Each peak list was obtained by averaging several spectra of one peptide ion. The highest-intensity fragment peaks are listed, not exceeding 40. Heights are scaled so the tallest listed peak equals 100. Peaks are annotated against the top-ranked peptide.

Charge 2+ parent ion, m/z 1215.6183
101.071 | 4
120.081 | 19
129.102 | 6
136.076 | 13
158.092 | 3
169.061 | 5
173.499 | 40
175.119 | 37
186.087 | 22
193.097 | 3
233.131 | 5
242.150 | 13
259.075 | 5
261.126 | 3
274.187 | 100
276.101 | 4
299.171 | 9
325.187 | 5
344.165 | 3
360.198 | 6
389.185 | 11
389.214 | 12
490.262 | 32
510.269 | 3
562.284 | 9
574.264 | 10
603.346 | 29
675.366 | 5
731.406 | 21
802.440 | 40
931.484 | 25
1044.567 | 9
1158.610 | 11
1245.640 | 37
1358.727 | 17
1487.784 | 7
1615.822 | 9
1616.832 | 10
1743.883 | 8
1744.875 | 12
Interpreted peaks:
274.187	y2
802.440	y7
1245.640	y11
175.119	y1
490.262	y4
603.346	y5
931.484	y8
186.087	b2
731.406	y6
1358.727	y12
242.150	int(QL)
389.214	y3
1744.875	y15 M+1
389.185	int(LQM[Oxidation])
1158.610	y10
1616.832	y14 M+1
574.264	b5
299.171	b3
1615.822	y14
1044.567	y9
1743.883	y15
233.131	int(M[Oxidation]I-CO)
169.061	b2-NH3
276.101	int(QM[Oxidation])
101.071	imm Q
510.269	b5-CH4SO
158.092	a2
261.126	int(M[Oxidation]I)
Best match: GQLQM[Oxidation]IQEQISNLEAQITDVR (very high, 99%)
Elemental formula: C101H172N30O37S; Monoisotopic mass: 2429.2220 Da; From protein: Keratin, type I cytoskeletal 9 (KRT9, P35527); Location: 407-427; Taxon: Homo sapiens; Order not fixed by the main ion series: G1-Q2, Q4-M5, E8-Q9

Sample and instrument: Taxon: Homo sapiens. Fragmentation used: HCD.